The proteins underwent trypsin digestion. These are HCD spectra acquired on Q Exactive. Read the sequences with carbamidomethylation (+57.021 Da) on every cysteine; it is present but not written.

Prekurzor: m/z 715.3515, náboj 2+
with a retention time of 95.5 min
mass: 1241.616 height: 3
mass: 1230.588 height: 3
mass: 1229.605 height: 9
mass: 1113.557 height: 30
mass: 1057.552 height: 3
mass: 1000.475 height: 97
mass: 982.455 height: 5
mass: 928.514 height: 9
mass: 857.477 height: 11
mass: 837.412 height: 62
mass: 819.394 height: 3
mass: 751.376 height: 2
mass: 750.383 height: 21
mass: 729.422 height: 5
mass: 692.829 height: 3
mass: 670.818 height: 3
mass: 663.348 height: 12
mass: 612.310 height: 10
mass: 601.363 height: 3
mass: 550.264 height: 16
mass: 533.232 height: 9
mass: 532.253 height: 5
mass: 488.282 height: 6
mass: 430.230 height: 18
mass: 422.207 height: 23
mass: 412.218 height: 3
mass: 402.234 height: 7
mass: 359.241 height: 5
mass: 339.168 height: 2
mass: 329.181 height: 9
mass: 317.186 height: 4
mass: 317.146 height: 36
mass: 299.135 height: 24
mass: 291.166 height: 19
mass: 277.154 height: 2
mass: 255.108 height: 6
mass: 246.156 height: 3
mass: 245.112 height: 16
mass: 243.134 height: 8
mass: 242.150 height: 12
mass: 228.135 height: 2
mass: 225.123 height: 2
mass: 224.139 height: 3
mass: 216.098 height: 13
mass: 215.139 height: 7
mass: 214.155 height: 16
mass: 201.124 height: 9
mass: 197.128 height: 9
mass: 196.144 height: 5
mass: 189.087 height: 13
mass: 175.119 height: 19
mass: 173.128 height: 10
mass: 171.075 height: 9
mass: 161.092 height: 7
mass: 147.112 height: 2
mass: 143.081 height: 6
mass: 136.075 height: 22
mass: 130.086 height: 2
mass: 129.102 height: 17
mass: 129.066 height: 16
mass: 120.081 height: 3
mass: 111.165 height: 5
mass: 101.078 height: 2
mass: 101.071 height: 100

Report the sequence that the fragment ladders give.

The neutral mass of the precursor (m/z 715.3515, 2+) is 1428.688 Da.

y series (read from the C-terminus; start 19.018, water plus a proton):
y1 147.112: +128.094 = K
y3 291.166: +144.054 = a gap, perhaps G + S
y4 422.207: +131.041 = M
y5 550.264: +128.057 = Q
y6 663.348: +113.084 = L/I
y7 750.383: +87.035 = S
y8 837.412: +87.029 = S
y9 1000.475: +163.063 = Y
y10 1113.557: +113.082 = L/I
y11 1241.616: +128.059 = Q
Subtract the last y ion from the whole peptide (MH+): 188.08 = a gap, perhaps G + M, or S + T

The b-ion series, read from the N-terminus, with a start of 1.007 (one proton):
b2 189.087: +188.080 = a gap, perhaps G + M, or S + T
b3 317.146: +128.059 = Q
b4 430.230: +113.084 = L/I

These singly charged ions give only part of the sequence: [188.080]QLYSSLQM[144.054]K. Each L may be isoleucine.

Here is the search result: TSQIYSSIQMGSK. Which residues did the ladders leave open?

188.080 = TS (calculated 188.080)
144.054 = GS (calculated 144.053)
Total: 1428.692 Da calculated, 1428.688 Da from the precursor.

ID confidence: 99%
Assignments:
101.071,immonium Q
129.102,y1-H2O+
130.086,y1-NH3+
136.075,immonium Y
147.112,y1+
161.092,a2+
171.075,b2-H2O+
173.128,SI-CO internal
189.087,b2+
201.124,SI internal
214.155,QI-CO internal
216.098,SQ internal
242.150,QI internal
277.154,IY internal
291.166,y3+
299.135,b3-H2O+
317.146,b3+
329.181,SQI internal
402.234,a4+
412.218,b4-H2O+
422.207,y4+
430.230,b4+
532.253,y5-H2O+
550.264,y5+
612.310,y11-H2O++
663.348,y6+
750.383,y7+
819.394,y8-H2O+
837.412,y8+
1000.475,y9+
1113.557,y10+
1241.616,y11+